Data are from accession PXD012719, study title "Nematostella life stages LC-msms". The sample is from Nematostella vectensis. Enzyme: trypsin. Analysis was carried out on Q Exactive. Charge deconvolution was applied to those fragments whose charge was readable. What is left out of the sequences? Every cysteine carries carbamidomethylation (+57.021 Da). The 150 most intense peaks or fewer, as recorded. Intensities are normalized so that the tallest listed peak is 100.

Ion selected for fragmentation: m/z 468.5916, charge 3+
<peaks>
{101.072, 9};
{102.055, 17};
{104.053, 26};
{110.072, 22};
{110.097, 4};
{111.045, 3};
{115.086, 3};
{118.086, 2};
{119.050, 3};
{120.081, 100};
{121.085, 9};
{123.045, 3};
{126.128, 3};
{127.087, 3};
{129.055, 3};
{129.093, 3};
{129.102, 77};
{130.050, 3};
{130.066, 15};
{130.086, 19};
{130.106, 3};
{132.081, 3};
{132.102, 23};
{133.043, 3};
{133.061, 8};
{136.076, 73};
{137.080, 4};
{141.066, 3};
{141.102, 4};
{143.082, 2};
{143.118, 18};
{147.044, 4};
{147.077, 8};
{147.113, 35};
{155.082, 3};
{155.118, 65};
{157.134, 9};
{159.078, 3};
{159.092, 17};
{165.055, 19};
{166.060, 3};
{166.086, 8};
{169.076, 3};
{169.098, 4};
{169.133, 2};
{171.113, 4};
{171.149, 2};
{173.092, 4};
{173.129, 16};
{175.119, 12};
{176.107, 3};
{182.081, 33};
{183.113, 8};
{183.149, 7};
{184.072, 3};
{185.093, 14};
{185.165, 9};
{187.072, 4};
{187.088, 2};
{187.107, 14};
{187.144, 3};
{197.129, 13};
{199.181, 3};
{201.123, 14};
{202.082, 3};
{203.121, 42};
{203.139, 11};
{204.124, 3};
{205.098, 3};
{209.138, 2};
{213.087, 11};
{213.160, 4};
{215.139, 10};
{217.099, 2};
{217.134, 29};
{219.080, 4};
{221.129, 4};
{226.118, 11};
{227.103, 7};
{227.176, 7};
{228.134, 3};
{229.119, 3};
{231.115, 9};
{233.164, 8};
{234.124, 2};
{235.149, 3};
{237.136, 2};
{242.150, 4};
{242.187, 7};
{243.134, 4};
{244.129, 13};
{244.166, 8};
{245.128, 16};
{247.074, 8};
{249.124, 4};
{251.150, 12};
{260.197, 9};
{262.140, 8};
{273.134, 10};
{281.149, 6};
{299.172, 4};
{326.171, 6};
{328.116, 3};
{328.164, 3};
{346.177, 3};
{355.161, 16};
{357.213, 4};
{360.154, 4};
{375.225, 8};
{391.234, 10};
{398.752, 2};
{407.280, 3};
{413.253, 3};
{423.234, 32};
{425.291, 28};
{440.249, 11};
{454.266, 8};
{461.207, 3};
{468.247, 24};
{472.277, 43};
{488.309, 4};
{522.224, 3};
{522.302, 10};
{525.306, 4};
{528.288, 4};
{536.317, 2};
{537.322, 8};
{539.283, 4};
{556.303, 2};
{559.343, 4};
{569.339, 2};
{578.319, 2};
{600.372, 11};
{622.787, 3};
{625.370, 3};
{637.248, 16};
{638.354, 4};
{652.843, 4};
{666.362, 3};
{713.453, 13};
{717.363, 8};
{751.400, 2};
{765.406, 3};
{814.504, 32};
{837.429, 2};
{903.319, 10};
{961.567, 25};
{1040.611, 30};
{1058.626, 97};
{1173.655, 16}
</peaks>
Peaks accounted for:
- 147.113: y1
- 262.140: y2
- 375.225: y3
- 472.277: y4
- 600.372: y5
- 713.453: y6
- 814.504: y7
- 961.567: y8
- 1058.626: y9
- 1173.655: y10
- 652.843: y11++
- 231.115: b2
- 129.102: y1-H2O
- 130.086: y1-NH3
- 244.129: y2-H2O
- 357.213: y3-H2O
- 454.266: y4-H2O
- 398.752: y7-H2O++
- 1040.611: y9-H2O
- 578.319: y10-H2O++
- 203.121: a2
- 326.171: int. PLD
- 328.164: int. PFT-H2O
- 346.177: int. PFT
- 360.154: int. DPF
- 104.053: immonium M
- 120.081: immonium F
- 121.085: immonium F isotope
- 204.124: a2 isotope
ID: VMDPFTIKPLDK
Confidence: confident, 99%
Elemental formula: C65H106N14O18S | Backbone bonds with an ion: 11 of 11 | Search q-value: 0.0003 | Protein: transketolase (NEMVEDRAFT_v1g162417, A7RT86) | Observed mass: 1402.753 Da